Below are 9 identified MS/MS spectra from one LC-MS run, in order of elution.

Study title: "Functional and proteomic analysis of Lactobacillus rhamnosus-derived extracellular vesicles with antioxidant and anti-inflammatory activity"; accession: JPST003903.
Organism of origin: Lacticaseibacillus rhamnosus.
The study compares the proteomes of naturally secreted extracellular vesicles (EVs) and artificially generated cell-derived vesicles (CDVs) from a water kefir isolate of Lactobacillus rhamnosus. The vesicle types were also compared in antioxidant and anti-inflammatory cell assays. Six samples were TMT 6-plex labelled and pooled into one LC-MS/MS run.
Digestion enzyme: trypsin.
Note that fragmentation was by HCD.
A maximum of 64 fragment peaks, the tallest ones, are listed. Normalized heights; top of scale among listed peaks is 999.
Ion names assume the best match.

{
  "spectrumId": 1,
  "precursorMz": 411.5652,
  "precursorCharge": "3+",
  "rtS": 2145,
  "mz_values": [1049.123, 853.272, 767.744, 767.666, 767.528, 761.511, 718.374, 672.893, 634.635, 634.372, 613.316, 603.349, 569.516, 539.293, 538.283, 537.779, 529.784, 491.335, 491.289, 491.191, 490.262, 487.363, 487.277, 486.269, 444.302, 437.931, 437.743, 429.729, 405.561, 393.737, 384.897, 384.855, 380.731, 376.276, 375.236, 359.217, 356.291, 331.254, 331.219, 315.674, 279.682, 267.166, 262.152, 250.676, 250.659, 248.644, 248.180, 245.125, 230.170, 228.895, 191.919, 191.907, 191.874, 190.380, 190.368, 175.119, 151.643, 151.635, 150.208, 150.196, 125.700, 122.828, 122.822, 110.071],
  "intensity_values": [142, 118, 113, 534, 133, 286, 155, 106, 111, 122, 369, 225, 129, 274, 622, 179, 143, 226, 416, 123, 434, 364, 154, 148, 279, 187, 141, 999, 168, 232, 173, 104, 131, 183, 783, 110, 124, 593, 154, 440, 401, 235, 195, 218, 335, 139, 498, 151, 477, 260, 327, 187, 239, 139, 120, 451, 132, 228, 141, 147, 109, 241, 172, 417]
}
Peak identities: y1 at 175.119, cleaved tag at 230.170, y2-NH3 at 245.125, y2 at 262.152, b3++ at 315.674, a1 at 331.219, b1 at 359.217, y3 at 375.236, parent-H2O+++ at 405.561, b5++ at 429.729, y7++ at 437.743, b6++ at 486.269, y4 at 490.262, b7++ at 529.784, y5 at 603.349, b3-NH3 at 613.316, y6 at 718.374
Best candidate: [+229.1629]-ERDIDLSR (secure)
Calculated monoisotopic mass: 1231.6724 Da
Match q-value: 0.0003
From protein: ATP synthase epsilon chain (atpC, A0A2A5L9B0)
Observed mass: 1231.674 Da
Residues the ladder does not order: none

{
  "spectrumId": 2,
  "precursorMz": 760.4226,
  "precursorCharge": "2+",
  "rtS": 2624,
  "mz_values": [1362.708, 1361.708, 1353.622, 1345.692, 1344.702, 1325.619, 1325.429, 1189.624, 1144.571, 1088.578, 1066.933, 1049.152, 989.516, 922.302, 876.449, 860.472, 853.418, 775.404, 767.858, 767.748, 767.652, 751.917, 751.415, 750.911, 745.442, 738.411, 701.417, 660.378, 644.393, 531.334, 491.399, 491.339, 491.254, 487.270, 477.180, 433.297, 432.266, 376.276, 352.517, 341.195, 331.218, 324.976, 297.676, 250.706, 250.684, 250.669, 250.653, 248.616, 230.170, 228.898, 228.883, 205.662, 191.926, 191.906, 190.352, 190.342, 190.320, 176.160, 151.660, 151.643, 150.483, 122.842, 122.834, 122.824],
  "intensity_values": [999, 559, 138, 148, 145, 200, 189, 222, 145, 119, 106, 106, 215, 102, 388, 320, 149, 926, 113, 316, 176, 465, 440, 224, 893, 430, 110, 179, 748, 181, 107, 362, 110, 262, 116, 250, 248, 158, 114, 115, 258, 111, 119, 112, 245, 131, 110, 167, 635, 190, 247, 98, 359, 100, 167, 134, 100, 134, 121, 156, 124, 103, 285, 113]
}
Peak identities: cleaved tag at 230.170, b1 at 331.218, y1 at 376.276, b2 at 432.266, y2 at 433.297, b3 at 531.334, y4 at 644.393, b4 at 660.378, y5 at 745.442, parent-H2O++ at 751.415, parent-NH3++ at 751.917, b5 at 775.404, y6 at 860.472, b6 at 876.449, y7 at 989.516, y8 at 1088.578, b9 at 1144.571, y9 at 1189.624
Best candidate: [+229.1629]-TTVEDTPNGK[+229.1629] (secure)
Calculated monoisotopic mass: 1518.8295 Da
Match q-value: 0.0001
From protein: Pyruvate kinase (pyk, A0A7Y7UHL5)
Observed mass: 1518.831 Da
Residues the ladder does not order: P7-N8

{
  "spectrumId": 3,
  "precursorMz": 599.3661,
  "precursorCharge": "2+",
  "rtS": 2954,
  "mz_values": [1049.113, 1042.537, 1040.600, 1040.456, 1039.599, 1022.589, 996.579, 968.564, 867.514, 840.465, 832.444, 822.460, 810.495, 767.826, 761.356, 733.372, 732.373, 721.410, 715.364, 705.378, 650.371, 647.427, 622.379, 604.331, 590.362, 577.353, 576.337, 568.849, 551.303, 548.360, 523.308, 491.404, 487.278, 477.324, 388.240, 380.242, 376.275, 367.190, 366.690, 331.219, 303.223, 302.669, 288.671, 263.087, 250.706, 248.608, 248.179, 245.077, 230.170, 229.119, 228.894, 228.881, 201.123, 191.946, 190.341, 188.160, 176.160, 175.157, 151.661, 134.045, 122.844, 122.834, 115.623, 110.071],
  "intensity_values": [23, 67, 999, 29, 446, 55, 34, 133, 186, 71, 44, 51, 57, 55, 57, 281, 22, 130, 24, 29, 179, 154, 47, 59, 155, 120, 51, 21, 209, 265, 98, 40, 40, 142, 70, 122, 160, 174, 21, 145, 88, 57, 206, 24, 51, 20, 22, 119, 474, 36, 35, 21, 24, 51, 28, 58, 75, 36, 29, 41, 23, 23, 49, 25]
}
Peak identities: cleaved tag at 230.170, a1 at 303.223, b1 at 331.219, y1 at 376.275, b2 at 388.240, y2 at 477.324, a3 at 523.308, y3 at 548.360, b3 at 551.303, parent-H2O++ at 590.362, a4 at 622.379, y4 at 647.427, b4 at 650.371, b5 at 721.410, y5 at 810.495, b6 at 822.460, y6 at 867.514
Best candidate: [+229.1629]-TGYVATK[+229.1629] (secure)
Calculated monoisotopic mass: 1196.7171 Da
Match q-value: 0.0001
Observed mass: 1196.718 Da
Residues the ladder does not order: none

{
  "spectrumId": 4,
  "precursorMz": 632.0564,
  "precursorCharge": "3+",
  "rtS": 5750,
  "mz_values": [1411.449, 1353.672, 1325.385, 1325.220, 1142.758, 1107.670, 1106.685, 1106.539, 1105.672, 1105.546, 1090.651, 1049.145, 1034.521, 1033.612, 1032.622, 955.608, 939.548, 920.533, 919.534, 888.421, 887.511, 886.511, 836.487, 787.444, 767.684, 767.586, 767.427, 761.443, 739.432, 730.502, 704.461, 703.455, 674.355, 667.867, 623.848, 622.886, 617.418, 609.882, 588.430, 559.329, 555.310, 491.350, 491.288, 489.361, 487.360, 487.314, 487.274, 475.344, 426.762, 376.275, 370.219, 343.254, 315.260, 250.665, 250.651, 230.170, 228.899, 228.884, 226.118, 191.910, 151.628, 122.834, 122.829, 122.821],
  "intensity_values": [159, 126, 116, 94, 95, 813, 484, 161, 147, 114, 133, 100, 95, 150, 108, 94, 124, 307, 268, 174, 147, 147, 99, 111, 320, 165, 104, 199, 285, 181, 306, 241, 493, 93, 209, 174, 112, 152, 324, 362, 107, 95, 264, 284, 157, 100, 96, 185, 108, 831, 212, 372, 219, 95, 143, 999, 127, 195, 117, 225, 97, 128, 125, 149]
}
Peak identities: cleaved tag at 230.170, b5++ at 370.219, y1 at 376.275, b6++ at 426.762, y2 at 489.361, b3 at 555.310, y3 at 617.418, y4 at 730.502, b5 at 739.432, b7 at 939.548, y6 at 955.608
Best candidate: [+229.1629]-THSLAISPQLQIK[+229.1629] (secure)
Calculated monoisotopic mass: 1893.1453 Da
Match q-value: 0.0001
From protein: DUF4828 domain-containing protein (BWR10_05035, A0A0D6U574)
Observed mass: 1893.147 Da
Residues the ladder does not order: T1-S3, L4-A5, P8-Q9

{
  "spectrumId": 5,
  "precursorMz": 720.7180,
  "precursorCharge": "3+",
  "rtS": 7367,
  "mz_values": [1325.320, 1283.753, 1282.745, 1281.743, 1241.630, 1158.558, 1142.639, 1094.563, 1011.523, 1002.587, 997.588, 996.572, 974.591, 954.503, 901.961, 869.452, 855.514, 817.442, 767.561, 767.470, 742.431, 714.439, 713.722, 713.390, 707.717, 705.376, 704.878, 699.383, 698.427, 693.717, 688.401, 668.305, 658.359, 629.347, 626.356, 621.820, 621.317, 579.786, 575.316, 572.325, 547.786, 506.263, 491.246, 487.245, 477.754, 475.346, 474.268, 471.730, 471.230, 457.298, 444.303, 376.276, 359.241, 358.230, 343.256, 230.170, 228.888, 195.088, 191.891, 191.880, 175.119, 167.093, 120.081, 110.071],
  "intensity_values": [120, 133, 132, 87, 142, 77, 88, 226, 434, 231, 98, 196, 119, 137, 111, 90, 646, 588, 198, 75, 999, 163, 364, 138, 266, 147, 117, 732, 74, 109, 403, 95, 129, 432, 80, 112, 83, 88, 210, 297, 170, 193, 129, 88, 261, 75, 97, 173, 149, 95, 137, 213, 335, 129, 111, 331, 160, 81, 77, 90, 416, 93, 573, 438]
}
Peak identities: imm. H at 110.071, imm. F at 120.081, internal-GH-CO at 167.093, y1 at 175.119, internal-GH at 195.088, cleaved tag at 230.170, b1 at 358.230, y3 at 359.241, b2 at 457.298, y4 at 474.268, y8++ at 477.754, y9++ at 506.263, y10-CH4SO++ at 547.786, b3 at 572.325, y5 at 575.316, y10++ at 579.786, b4 at 629.347, y6 at 688.401, parent-CH4SO+++ at 699.383, a5 at 714.439, b5 at 742.431, y7 at 817.442, b6 at 855.514, y16++ at 901.961, y8 at 954.503, a7 at 974.591, b7 at 1002.587, y9 at 1011.523, y10-CH4SO at 1094.563, b9-CH4SO at 1142.639, y10 at 1158.558, y11-CH4SO at 1241.630
Best candidate: [+229.1629]-QVDGLIFM[+15.9949]GHELTDAIR (secure)
Calculated monoisotopic mass: 2159.1248 Da
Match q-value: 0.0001
From protein: Catabolite control protein A (ccpA, A0A0D6U6J0)
Observed mass: 2159.132 Da
Residues the ladder does not order: A15-I16

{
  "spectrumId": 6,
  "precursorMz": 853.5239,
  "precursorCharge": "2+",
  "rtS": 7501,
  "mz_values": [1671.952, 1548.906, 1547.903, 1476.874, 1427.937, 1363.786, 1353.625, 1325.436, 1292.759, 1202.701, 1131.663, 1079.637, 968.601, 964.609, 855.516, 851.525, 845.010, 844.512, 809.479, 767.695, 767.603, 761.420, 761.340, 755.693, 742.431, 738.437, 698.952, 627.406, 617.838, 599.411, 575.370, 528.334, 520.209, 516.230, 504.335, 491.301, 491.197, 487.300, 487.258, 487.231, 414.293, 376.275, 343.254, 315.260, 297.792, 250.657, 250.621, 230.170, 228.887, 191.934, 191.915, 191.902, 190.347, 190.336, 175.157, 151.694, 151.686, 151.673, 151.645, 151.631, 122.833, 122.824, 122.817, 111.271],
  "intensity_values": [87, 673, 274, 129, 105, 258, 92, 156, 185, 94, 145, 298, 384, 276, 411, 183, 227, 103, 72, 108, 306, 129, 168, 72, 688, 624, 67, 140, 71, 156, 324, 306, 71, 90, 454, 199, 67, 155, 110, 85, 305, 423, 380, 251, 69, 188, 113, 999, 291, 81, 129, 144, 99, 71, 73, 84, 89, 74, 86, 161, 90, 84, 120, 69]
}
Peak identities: cleaved tag at 230.170, a1 at 315.260, b1 at 343.254, y1 at 376.275, b2 at 414.293, y3 at 504.335, b3 at 528.334, y4 at 575.370, a4 at 599.411, b4 at 627.406, y5 at 738.437, b5 at 742.431, parent-H2O++ at 844.512, parent-NH3++ at 845.010, y6 at 851.525, b6 at 855.516, y7 at 964.609, b7 at 968.601, y8 at 1079.637, b8 at 1131.663, b9 at 1202.701, y10 at 1292.759, y11 at 1363.786
Best candidate: [+229.1629]-IANVDLIYAGAK[+229.1629] (probable)
Calculated monoisotopic mass: 1705.0180 Da
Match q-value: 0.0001
Observed mass: 1705.033 Da
Residues the ladder does not order: G10-A11

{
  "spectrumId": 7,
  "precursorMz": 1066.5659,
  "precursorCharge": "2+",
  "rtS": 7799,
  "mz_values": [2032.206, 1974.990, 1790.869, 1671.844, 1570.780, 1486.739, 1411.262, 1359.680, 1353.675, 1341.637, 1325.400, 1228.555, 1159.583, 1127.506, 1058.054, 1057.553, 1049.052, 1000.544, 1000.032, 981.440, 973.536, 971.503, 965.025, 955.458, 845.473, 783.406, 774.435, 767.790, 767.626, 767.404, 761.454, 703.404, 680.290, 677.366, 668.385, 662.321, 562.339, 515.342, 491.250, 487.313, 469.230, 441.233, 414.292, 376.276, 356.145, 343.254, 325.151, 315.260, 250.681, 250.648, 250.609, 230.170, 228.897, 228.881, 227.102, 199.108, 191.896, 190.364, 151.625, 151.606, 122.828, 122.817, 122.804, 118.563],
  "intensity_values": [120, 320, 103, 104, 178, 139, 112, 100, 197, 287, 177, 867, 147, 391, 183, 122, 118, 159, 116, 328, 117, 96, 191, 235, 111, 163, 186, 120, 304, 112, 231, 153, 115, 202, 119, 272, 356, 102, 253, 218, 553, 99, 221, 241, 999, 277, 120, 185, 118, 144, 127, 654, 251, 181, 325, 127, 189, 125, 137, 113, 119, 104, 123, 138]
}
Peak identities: cleaved tag at 230.170, a1 at 315.260, b1 at 343.254, b2 at 414.292, b3 at 515.342, y3 at 562.339, y4 at 677.366, b5 at 703.404, b6 at 774.435, b7 at 845.473, y6 at 971.503, b8 at 973.536, b15++ at 1000.032, parent-H2O++ at 1057.553, parent-NH3++ at 1058.054, y8 at 1159.583, y12 at 1486.739, b13 at 1570.780
Best candidate: [+229.1629]-LATMGAAQSTFFDK[+229.1629]AD (secure)
Calculated monoisotopic mass: 2131.1025 Da
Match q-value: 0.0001
Observed mass: 2131.117 Da
Residues the ladder does not order: S9-T10, K14-A15

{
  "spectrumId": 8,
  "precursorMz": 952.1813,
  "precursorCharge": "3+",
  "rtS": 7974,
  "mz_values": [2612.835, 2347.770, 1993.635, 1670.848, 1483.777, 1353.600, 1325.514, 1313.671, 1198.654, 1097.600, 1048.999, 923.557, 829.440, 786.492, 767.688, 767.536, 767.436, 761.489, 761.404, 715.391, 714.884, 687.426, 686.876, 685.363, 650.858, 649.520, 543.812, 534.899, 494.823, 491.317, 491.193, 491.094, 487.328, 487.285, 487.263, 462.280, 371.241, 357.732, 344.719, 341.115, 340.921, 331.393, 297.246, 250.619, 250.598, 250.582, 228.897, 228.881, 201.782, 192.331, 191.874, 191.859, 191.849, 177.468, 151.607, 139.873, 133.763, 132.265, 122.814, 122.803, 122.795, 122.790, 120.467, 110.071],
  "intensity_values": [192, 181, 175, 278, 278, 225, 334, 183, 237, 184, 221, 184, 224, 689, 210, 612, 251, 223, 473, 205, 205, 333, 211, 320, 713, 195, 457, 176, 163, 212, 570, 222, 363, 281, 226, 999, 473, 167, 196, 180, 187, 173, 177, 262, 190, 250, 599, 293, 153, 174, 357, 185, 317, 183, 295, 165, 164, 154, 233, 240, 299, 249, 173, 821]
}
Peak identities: imm. H at 110.071, y3 at 371.241, b7++ at 462.280, b8++ at 543.812, b10++ at 650.858, y6 at 685.363, b5 at 687.426, b12++ at 714.884, b12++ 13C at 715.391, b6 at 786.492, b7 at 923.557, y10 at 1097.600, y11 at 1198.654, y12 at 1313.671, y14 at 1483.777
Best candidate: [+229.1629]-VTGVTVHYVDAGIDTGEIIAQDPVR (secure)
Calculated monoisotopic mass: 2853.5075 Da
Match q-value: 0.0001
From protein: Phosphoribosylglycinamide formyltransferase (purN, A0AAQ2MY29)
Observed mass: 2853.522 Da
Residues the ladder does not order: V1-T5, V9-D10, G16-I19, A20-D22, P23-R25

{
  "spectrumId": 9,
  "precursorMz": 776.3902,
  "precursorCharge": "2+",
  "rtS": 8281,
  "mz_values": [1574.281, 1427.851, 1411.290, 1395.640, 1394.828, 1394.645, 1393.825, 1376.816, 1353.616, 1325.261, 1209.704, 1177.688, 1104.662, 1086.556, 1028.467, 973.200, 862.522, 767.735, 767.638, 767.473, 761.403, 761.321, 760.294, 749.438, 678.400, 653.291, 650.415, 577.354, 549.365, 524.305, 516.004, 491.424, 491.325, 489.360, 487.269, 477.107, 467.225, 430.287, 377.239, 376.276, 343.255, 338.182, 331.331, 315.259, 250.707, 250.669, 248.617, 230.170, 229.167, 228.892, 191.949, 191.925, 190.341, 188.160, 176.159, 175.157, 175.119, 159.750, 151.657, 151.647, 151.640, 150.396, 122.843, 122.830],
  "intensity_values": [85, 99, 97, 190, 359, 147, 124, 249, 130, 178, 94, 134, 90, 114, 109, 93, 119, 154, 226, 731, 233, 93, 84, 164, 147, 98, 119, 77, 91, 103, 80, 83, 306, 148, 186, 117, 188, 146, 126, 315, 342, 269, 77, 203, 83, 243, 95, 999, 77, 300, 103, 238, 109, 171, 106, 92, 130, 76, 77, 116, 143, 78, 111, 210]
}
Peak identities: y1 at 175.119, cleaved tag at 230.170, y2 at 338.182, b1 at 377.239, y3 at 467.225, b2 at 524.305, y5 at 653.291, y8 at 1028.467
Best candidate: [+229.1629]-FFVFEADEYR (probable)
Calculated monoisotopic mass: 1550.7608 Da
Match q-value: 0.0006
From protein: UDP-N-acetylmuramate--L-alanine ligase (murC, A0AAX0K1A8)
Observed mass: 1550.766 Da
Residues the ladder does not order: V3-E5, A6-D7